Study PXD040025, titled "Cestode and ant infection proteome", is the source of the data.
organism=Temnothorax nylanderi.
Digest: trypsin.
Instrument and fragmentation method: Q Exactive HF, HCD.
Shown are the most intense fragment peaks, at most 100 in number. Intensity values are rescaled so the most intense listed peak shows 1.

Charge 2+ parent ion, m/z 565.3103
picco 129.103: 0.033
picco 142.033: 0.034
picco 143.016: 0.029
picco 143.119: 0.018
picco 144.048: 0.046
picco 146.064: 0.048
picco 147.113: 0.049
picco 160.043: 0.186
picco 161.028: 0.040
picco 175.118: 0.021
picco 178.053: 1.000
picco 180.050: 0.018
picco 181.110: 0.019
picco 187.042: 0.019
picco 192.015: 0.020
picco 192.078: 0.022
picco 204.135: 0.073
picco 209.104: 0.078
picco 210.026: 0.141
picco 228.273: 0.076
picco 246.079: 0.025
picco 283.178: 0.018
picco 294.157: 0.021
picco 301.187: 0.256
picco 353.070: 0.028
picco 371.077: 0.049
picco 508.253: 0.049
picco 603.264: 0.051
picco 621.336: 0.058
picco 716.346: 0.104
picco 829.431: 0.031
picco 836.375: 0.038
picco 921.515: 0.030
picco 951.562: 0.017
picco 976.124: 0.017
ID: AHHEGALIPGK, probability 99%
Calculated mass: 1128.6040 Da
Explained intensity: 27%
Residues whose order the peaks leave open: A1-H2, H3-A6
Ion assignments:
mz,ion
147.113,y1
204.135,y2
301.187,y3
921.515,y9
209.104,b2
603.264,b6
716.346,b7
829.431,b8
129.103,y1-H2O
283.178,y3-H2O
181.110,a2